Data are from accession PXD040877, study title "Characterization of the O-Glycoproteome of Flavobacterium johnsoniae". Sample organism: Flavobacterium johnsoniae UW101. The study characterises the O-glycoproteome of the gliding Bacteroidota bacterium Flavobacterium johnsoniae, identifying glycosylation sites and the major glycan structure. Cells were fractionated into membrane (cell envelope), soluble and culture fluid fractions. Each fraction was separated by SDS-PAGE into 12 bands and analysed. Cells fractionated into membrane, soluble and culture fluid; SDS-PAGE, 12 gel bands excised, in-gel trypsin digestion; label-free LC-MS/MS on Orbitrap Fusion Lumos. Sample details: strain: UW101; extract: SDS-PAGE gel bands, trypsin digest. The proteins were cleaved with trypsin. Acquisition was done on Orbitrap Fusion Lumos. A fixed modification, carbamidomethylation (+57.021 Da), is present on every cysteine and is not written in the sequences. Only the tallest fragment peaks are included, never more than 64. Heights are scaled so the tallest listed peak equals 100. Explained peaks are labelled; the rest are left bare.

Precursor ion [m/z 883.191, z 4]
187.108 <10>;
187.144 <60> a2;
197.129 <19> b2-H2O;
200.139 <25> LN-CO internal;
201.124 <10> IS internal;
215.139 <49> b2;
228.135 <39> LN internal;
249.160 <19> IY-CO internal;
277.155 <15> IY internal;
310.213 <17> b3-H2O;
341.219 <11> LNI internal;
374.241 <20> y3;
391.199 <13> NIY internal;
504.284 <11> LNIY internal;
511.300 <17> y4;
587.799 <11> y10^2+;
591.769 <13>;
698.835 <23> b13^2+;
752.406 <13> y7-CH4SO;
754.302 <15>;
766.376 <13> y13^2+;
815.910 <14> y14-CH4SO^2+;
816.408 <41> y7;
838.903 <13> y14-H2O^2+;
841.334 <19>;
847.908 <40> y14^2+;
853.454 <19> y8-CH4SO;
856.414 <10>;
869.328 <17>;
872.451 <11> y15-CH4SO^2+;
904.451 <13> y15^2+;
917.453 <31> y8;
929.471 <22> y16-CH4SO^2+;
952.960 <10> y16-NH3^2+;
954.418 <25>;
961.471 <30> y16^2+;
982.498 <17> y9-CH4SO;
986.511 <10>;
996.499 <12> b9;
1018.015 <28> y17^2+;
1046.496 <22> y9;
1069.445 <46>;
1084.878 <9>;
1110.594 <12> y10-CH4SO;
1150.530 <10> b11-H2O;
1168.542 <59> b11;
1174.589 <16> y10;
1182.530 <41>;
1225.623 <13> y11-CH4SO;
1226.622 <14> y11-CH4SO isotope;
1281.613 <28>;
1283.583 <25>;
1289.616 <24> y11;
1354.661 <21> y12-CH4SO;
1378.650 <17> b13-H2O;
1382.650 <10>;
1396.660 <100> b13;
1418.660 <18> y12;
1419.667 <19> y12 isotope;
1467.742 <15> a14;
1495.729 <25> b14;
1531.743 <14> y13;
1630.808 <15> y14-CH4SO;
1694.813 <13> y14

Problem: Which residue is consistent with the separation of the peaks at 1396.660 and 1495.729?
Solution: The spacing of 99.069 matches valine (V), whose residue mass is 99.068.

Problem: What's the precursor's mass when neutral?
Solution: It comes to 3528.735 Da, via (m/z − 1.00728) × 4.

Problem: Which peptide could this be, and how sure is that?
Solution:
1) LTISIDHTDGDLDVLNIYLEDKETGTM(ox)HNLK - 99%